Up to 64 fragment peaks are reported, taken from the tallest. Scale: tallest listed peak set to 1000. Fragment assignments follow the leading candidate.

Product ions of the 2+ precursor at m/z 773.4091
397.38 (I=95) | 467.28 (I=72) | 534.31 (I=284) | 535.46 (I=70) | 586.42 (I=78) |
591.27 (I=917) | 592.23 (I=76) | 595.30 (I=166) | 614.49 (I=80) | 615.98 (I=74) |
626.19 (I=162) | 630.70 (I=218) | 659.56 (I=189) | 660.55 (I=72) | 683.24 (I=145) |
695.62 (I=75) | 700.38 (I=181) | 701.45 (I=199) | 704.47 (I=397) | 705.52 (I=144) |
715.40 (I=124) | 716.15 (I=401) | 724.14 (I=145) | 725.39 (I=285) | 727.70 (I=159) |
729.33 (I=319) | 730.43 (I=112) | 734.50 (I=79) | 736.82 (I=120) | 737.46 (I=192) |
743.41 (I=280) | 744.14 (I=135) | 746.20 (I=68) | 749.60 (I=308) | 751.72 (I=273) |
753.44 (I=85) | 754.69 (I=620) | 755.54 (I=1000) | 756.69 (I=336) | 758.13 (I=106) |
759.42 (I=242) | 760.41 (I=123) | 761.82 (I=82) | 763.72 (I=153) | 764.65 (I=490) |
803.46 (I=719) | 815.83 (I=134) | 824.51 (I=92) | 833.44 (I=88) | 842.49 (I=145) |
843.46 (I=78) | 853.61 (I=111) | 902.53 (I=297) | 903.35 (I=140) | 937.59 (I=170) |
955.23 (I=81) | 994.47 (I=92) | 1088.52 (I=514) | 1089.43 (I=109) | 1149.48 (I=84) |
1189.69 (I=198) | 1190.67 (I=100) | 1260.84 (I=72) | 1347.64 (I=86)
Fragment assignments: 397.38 [y3], 534.31 [y4], 591.27 [y5], 704.47 [y6], 803.46 [y7], 902.53 [y8], 1088.52 [y9], 1189.69 [y10], 595.30 [y10(2+)], 1260.84 [y11], 659.56 [y12(2+)], 716.15 [y13(2+)], 743.41 [b7], 842.49 [b8], 1149.48 [b11], 586.42 [y10-18(2+)], 725.39 [b7-18], 824.51 [b8-18], 937.59 [b9-18], 994.47 [b10-18], 1347.64 [b13-18], 715.40 [a7], 764.65 [prec-18(2+)], 535.46 [y4+i], 592.23 [y5+i], 705.52 [y6+i], 843.46 [b8+i], 903.35 [y8+i], 1089.43 [y9+i], 1190.67 [y10+i]
Leading candidate: DLGATWVVLGHSER[Label:13C(6)]
Posterior probability: 99%
PTMs: a heavy SILAC label on R14; Theoretical neutral mass: 1544.8043 Da; Bonds covered: 11 of 13; Protein: Triosephosphate isomerase (Tpi1, P17751); Residues whose order the peaks leave open: S12-R14

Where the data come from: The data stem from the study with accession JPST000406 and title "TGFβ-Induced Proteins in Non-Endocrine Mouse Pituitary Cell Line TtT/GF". The sample was taken from Mus musculus. Sample conditions: strain: TtT/GF; material: cultured cells; silac mix: vehicle (light) and TGFβ (heavy); fraction: fraction 12. Digestion of the proteins employed trypsin. Instrument of acquisition: LTQ Orbitrap. Fragment tolerance: 0.5 m/z.